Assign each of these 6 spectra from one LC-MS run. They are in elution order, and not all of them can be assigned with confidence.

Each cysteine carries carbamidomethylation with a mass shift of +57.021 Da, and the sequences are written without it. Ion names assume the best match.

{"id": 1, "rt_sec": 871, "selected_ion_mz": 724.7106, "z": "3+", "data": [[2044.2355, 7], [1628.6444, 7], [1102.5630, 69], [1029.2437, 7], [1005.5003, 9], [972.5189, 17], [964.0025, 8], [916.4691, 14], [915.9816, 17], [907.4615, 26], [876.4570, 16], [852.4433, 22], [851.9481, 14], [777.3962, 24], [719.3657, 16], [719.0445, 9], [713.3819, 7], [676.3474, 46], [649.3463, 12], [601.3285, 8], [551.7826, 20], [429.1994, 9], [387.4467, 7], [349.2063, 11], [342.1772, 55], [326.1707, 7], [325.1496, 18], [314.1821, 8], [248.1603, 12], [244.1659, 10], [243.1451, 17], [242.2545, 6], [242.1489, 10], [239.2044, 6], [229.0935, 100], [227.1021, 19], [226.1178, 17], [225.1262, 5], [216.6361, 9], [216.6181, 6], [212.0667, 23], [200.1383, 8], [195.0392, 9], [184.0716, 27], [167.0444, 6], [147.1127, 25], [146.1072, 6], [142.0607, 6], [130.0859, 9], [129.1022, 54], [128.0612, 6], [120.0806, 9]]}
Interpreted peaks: 147.1127 = y1 +K | 248.1603 = y2 +T | 349.2063 = y3 +T | 676.3474 = y6 +PTE | 777.3962 = y7 +T | 876.4570 = y8 +V | 1005.5003 = y9 +E | 1102.5630 = y10 +P | 551.7826 = y10^2 | 851.9481 = y15^2 | 915.9816 = y16^2 +Q | 972.5189 = y17^2 +L | 229.0935 = b2 +NN | 342.1772 = b3 +L | 129.1022 = y1-H2O | 130.0859 = y1-NH3 | 907.4615 = y16-NH3^2 | 964.0025 = y17-NH3^2 | 212.0667 = b2-NH3 | 325.1496 = b3-NH3 | 314.1821 = a3 | 719.0445 = prec-NH3^3 | 227.1021 = int PE | 242.1489 = int LQ | 243.1451 = int NK | 326.1707 = int PEV | 429.1994 = int TPTE | 852.4433 = y15^2 isotope
Putative peptide: NNLQTENKKPEVTPTETTK
Conf.: very high, 99%
Error: +1.4 ppm
Bond coverage: 11 of 18
Source protein: Polar tube protein 2 (H312_03393, A0A059EWU7)
Residues: 284-302

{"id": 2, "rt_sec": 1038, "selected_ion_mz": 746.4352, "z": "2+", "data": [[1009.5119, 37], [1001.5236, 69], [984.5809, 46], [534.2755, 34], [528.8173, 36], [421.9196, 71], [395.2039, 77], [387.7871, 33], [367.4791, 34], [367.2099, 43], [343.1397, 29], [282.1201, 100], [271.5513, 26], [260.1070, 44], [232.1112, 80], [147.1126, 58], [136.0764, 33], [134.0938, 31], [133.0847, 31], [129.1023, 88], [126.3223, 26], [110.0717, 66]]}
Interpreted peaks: 147.1126 = y1 +K | 984.5809 = y9 | 282.1201 = b3 +GSH | 395.2039 = b4 +L | 129.1023 = y1-H2O | 367.2099 = a4 | 110.0717 = immonium H
Putative peptide: GSHLIGKPSLQNIK
Conf.: moderate, 75%

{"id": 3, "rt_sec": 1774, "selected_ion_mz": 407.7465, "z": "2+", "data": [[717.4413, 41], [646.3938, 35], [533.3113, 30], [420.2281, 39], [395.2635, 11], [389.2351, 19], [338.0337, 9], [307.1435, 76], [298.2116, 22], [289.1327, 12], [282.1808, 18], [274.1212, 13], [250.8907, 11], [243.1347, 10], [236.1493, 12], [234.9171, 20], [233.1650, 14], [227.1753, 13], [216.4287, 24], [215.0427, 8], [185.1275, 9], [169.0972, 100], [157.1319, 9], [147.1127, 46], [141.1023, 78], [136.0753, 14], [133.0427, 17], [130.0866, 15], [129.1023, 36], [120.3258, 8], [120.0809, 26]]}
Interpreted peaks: 147.1127 = y1 +K | 307.1435 = y2 +C | 420.2281 = y3 +L | 533.3113 = y4 +L | 646.3938 = y5 +I | 169.0972 = b2 +PA | 282.1808 = b3 +I | 395.2635 = b4 +L | 129.1023 = y1-H2O | 130.0866 = y1-NH3 | 289.1327 = y2-H2O | 141.1023 = a2 | 157.1319 = int AI-CO | 185.1275 = int AI | 227.1753 = int IL | 274.1212 = int LC | 298.2116 = int AIL | 133.0427 = immonium C(cam)
Putative peptide: PAILLCK
Conf.: very high, 99%
Error: +0.2 ppm
Bond coverage: 5 of 6
Source protein: Uncharacterized protein (H312_00433, A0A059F5D5)
Residues: 376-382

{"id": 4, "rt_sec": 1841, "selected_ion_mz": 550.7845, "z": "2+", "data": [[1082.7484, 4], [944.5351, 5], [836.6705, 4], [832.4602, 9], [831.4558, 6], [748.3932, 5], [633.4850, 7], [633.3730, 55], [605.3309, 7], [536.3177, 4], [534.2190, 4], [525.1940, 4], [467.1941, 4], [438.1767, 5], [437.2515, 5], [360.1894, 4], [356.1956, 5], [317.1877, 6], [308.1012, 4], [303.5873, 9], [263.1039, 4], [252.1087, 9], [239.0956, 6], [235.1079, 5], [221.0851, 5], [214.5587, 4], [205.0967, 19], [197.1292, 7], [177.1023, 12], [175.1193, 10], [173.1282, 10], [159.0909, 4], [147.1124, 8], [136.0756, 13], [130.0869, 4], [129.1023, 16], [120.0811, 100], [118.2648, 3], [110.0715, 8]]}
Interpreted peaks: 175.1193 = y1 +R | 437.2515 = y3 +YV | 536.3177 = y4 +V | 633.3730 = y5 +P | 317.1877 = y5^2 | 748.3932 = y6 +D | 205.0967 = b2 +FG | 467.1941 = b4 +FD | 177.1023 = a2 | 197.1292 = int PV | 235.1079 = int FD-CO | 263.1039 = int FD | 360.1894 = int PVY | 120.0811 = immonium F | 136.0756 = immonium Y
Putative peptide: FGFDPVYVR selected as M+1
Conf.: very high, 99%
Bond coverage: 6 of 8
Source protein: RRM domain-containing protein (H312_00357, A0A059F5Q2)
Residues: 229-237

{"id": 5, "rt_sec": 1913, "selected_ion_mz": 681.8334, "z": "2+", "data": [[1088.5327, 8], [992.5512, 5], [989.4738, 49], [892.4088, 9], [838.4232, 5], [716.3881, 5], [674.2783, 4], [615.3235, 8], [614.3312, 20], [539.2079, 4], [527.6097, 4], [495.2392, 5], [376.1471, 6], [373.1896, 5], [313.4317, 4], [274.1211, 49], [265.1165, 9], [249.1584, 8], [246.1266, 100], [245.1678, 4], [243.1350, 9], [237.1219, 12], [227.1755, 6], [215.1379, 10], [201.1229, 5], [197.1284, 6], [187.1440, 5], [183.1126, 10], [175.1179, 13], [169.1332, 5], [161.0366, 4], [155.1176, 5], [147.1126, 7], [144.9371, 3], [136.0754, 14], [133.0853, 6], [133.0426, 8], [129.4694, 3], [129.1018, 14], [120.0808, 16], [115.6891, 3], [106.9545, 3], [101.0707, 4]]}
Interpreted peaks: 175.1179 = y1 +R | 614.3312 = y4 +YYL | 892.4088 = y6 +YD | 989.4738 = y7 +P | 495.2392 = y7^2 | 1088.5327 = y8 +V | 274.1211 = b2 +CI | 373.1896 = b3 +V | 133.0426 = a1 | 246.1266 = a2 | 169.1332 = int VP-CO | 197.1284 = int VP | 376.1471 = int PYD | 136.0754 = immonium Y
Putative peptide: CIVPYDYYLR selected as M+1
Conf.: very high, 99%
Bond coverage: 5 of 9
Source protein: Glucose-6-phosphate isomerase (H312_01337, A0A059F2N0)
Residues: 424-433

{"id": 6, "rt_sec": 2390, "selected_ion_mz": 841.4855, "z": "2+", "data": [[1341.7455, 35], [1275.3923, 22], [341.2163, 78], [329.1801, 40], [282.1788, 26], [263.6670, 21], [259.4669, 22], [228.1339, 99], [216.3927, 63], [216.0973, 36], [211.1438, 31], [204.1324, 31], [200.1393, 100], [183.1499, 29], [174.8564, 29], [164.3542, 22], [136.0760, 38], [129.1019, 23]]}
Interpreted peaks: 204.1324 = y2 +GK | 1341.7455 = y14 | 228.1339 = b2 +NL | 341.2163 = b3 +I | 129.1019 = y1-H2O | 200.1393 = a2 | 183.1499 = int IP-CO | 211.1438 = int IP | 216.0973 = int AGS | 282.1788 = int PLA | 329.1801 = int LAGS
Putative peptide: NLIPLAGSAACALLIGK
Conf.: low, 50%

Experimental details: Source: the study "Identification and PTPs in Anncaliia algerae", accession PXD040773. The sample was sourced from Anncaliia algerae. The study sought new polar tube proteins of the microsporidian Anncaliia algerae. Polar tubes were purified from germinated spores, and their proteins were extracted in three ways (total extract, SDS extract, and sequential SDS then DTT extract) and identified by LC-MS/MS. Sample conditions: material: purified polar tubes from germinated spores; extract: total extract: 2.5% SDS with 100 mM DTT. Digestion enzyme: trypsin. Precursors were fragmented using HCD; instrument: Q Exactive HF.